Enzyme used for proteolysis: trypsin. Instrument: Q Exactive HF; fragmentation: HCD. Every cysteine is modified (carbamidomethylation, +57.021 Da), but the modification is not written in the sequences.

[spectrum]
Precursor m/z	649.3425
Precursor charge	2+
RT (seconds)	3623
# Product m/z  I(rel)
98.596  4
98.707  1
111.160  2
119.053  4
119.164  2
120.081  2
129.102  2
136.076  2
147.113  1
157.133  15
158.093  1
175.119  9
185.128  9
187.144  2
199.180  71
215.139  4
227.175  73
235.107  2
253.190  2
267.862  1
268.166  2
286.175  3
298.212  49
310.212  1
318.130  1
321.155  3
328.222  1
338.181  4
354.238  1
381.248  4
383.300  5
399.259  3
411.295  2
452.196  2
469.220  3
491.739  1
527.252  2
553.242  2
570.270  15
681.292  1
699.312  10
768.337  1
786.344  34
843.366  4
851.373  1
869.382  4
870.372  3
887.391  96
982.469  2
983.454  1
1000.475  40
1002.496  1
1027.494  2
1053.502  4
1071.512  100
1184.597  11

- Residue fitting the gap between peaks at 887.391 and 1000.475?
  The two peaks differ by 113.084; this matches leucine or isoleucine (L/I), residue mass 113.084.

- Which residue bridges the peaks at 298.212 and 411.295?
  Observed 113.083, residue mass 113.084, matched to leucine or isoleucine (L/I).

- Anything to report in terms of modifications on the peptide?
  No, nothing to report.

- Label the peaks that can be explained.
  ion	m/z
y1	175.119
y2	338.181
y3	469.220
y4	570.270
y5	699.312
y6	786.344
y7	887.391
y8	1000.475
y9	1071.512
y10	1184.597
b2	227.175
b3	298.212
b4	411.295
y1-17	158.093
y2-17	321.155
y3-17	452.196
y4-17	553.242
y6-18	768.337
y7-18	869.382
y7-17	870.372
y8-18	982.469
y8-17	983.454
y8-18^2	491.739
y9-18	1053.502
y9-18^2	527.252
a2	199.180
a4	383.300
int(LA-28)	157.133
int(LA)	185.128
int(IT-28)	187.144
int(IT)	215.139
int(AIT-18)	268.166
int(AIT)	286.175
int(TSE)	318.130
int(LAIT)	399.259
imm. Y	136.076

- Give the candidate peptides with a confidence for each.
  #1 ILAITSETMYR 99%

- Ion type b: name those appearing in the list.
  b2, b3 and b4.

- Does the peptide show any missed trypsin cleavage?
  Count: 0.

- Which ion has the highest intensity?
  The signal at m/z 1071.512 is annotated y9: the last 9 residues (AITSETMYR), charge 1+.

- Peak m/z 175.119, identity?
  For m/z 175.119, the assignment is y1: the last residue (R), charge 1+.